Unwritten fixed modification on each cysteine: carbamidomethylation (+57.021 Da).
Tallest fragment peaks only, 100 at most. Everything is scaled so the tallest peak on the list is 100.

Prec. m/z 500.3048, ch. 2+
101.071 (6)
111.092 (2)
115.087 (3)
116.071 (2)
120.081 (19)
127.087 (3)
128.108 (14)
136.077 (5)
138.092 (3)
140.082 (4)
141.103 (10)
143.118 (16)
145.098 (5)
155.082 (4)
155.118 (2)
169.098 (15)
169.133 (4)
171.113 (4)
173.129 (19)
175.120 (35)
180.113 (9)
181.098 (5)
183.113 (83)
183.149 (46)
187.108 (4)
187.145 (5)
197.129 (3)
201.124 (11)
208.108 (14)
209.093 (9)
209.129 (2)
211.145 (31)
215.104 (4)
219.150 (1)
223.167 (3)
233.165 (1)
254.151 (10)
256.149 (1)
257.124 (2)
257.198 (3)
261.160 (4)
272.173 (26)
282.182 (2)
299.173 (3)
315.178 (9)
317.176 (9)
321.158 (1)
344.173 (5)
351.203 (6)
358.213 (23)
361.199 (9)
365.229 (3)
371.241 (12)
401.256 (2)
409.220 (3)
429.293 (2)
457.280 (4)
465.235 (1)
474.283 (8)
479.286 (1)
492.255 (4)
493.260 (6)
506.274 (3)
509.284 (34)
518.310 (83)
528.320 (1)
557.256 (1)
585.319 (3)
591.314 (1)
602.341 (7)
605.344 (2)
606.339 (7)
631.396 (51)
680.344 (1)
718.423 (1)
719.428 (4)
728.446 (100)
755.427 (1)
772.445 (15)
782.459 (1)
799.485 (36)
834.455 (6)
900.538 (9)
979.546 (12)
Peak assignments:
y4 518.310
b2-H2O 183.113
y5 631.396
internal-PL-CO 183.149
y7 799.485
y1 175.120
internal-PL 211.145
y2 272.173
internal-PLF 358.213
a2 173.129
imm F 120.081
internal-AP 169.098
y3 371.241
b2 201.124
b3-H2O 254.151
internal-AP-CO 141.103
y8 900.538
b4-H2O 351.203
internal-LF 261.160
internal-VP-CO 169.133
internal-PLFV 457.280
internal-VP 197.129
internal-APL 282.182
y7-NH3 782.459
internal-LF-CO 233.165
Top candidate: VTAPLFVPR - 0.99
Matched intensity: 57%
Bond coverage: 7 of 8
Protein match: Aspartate--ammonia ligase (asnA, A0AA87TEU9)
Protein positions: 43-51

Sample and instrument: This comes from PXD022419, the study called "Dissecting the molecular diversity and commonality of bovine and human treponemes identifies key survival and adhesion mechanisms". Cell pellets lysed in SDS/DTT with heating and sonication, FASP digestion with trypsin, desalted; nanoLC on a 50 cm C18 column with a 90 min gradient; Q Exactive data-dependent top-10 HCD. Recorded for this sample: organism: Treponema sp. T19; material: cell pellet. Digestion was done with trypsin. For these measurements the instrument was Q Exactive.